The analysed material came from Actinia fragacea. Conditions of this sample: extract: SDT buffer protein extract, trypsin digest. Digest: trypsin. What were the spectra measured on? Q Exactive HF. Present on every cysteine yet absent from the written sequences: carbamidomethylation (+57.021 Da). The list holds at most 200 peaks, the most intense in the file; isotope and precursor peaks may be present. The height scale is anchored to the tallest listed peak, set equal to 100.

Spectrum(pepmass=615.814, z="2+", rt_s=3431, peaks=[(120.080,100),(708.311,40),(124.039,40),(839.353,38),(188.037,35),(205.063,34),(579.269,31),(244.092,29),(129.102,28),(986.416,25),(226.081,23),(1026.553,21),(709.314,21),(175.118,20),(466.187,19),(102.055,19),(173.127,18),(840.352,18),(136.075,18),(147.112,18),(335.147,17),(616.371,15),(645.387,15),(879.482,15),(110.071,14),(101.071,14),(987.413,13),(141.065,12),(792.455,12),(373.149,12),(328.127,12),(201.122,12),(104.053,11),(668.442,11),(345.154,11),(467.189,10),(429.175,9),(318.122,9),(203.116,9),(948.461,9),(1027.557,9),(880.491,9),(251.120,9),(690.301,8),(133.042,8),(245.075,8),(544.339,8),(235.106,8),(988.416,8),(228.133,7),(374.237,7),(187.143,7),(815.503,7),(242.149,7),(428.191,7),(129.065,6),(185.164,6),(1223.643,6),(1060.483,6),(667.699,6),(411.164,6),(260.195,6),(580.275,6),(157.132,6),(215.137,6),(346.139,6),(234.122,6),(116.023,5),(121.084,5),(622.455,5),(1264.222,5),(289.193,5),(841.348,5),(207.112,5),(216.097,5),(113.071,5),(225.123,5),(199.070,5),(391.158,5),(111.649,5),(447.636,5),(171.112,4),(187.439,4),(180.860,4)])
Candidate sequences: {"GM(ox)FSFTGLNLK": "99%"}
Mods: oxidation on M2; Chemical formula: C56H87N13O16S; Monoisotopic mass: 1229.6114 Da; Residues the ladder does not order: G1-M2, G7-L8
Ion assignments: Imm-F at 120.080, b2+ at 205.063, y1-H2O+ at 129.102, y9+ at 1026.553, y1+ at 147.112, y6+ at 645.387, y8+ at 879.482, b2-CH4SO+ at 141.065, y7+ at 792.455, Imm-M at 104.053, y9+ iso1 at 1027.557, y8+ iso1 at 880.491, y5+ at 544.339, y3+ at 374.237, y2+ at 260.195, Imm-F iso1 at 121.084